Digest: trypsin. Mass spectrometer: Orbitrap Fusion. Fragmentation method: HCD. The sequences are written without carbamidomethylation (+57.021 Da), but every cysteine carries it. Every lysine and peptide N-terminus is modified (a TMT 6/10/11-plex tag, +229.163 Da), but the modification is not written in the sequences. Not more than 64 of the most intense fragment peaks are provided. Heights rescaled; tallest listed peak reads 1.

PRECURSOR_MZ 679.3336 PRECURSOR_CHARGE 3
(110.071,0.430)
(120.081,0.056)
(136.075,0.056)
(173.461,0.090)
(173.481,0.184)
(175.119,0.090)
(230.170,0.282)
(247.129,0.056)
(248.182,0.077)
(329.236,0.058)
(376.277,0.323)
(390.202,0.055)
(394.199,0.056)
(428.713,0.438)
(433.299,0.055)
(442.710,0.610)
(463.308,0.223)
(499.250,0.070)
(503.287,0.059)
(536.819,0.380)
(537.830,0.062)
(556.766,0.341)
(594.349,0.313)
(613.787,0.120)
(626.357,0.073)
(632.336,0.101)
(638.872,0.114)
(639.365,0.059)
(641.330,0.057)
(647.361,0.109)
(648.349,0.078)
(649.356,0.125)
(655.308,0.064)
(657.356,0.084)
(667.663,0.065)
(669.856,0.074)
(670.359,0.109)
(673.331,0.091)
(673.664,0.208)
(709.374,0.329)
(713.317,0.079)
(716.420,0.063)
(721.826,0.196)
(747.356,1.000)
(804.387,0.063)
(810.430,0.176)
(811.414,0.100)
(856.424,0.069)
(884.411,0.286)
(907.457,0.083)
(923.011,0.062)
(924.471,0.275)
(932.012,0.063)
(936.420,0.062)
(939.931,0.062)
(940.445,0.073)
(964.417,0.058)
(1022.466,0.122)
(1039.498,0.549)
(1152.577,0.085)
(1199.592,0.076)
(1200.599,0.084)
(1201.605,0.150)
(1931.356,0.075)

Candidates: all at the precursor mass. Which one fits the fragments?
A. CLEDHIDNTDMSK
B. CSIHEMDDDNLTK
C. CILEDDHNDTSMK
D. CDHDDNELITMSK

Select A (CLEDHIDNTDMSK). Series b and y, matched ions: 18 for A, 5 for B, 9 for C and 5 for D.

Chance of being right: 0.99
Peak labels: 376.277 y(1)+, 463.308 y(2)+, 594.349 y(3)+, 709.374 y(4)+, 810.430 y(5)+, 924.471 y(6)+, 1039.498 y(7)+, 1152.577 y(8)+, 390.202 b(1)+, 503.287 b(2)+, 632.336 b(3)+, 747.356 b(4)+, 884.411 b(5)+, 442.710 b(5)++, 499.250 b(6)++, 556.766 b(7)++, 613.787 b(8)++, 721.826 b(10)++, 907.457 y(6)-NH3+, 1022.466 y(7)-NH3+, 655.308 b(9)-H2O++, 713.317 b(10)-NH3++, 856.424 a(5)+, 673.331 p-H2O+++, 673.664 p-NH3+++, 110.071 H immonium, 230.170 cleaved tag